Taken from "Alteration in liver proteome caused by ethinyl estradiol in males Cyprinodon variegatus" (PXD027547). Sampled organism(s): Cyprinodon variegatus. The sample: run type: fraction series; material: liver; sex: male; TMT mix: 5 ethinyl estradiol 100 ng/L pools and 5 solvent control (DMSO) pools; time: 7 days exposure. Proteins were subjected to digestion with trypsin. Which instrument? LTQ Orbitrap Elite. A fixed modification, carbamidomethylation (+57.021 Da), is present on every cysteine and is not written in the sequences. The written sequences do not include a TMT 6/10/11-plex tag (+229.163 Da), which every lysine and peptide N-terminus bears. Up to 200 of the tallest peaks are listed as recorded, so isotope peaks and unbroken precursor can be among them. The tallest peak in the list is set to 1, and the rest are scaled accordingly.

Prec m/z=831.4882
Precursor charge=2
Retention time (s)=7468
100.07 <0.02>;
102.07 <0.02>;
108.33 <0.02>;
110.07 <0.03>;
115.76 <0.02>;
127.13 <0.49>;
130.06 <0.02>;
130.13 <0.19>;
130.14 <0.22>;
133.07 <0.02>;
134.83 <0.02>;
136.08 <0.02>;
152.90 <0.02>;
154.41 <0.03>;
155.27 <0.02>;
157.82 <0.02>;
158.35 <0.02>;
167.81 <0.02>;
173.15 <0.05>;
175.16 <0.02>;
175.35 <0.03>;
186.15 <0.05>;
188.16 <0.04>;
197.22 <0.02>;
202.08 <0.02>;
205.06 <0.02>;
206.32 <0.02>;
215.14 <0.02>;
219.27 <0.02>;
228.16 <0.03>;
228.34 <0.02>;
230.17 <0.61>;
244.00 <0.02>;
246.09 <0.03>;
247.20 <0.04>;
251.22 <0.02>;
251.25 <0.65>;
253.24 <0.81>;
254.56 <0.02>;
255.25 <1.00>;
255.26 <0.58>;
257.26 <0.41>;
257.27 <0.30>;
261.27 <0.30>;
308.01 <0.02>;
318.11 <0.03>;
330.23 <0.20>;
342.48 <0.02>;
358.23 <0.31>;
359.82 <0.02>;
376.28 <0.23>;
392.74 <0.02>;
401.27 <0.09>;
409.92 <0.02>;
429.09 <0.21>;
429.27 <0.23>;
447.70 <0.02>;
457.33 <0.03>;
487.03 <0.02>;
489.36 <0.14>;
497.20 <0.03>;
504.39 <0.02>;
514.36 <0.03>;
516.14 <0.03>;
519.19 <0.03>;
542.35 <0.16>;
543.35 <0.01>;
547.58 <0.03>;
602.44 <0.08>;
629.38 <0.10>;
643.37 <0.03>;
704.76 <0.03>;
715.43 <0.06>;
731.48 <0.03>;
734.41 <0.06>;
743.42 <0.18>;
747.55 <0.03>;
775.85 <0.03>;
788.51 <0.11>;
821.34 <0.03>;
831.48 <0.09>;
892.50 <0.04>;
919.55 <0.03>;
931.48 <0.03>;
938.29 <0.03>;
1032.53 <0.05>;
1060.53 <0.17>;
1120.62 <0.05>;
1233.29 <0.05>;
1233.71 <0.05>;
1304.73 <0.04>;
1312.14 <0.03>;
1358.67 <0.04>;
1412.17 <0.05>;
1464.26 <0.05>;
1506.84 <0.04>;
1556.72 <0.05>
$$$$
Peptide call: QALSNMGEILK (confidence 0.99)
Mods: only the fixed ones
Elemental formula: C67[13C]8H130N16[15N]2O21S
Theoretical neutral mass: 1660.9588 Da
Precursor error: +1.8 ppm
Backbone bonds with an ion: 10 of 10
Species: Cyprinodon variegatus
Stretches of unproven order: none
Assigned peaks: 230.17 = whole tag | 127.13 = tag reporter | 358.23 = b1+ | 429.27 = b2+ | 376.28 = y1+ | 130.14 = tag reporter | 330.23 = a1+ | 130.13 = tag reporter | 743.42 = b5+ | 1060.53 = b8+ | 542.35 = b3+ | 489.36 = y2+ | 788.51 = y5+ | 629.38 = b4+ | 401.27 = a2+ | 831.48 = prec++ | 602.44 = y3+ | 715.43 = a5+ | 1120.62 = y8+ | 1032.53 = a8+ | 1233.71 = y9+ | 1304.73 = y10+ | 931.48 = b7+ | 318.11 = int. MGE | 919.55 = y6+ | 731.48 = y4+ | 514.36 = a3+ | 543.35 = b3+ isotope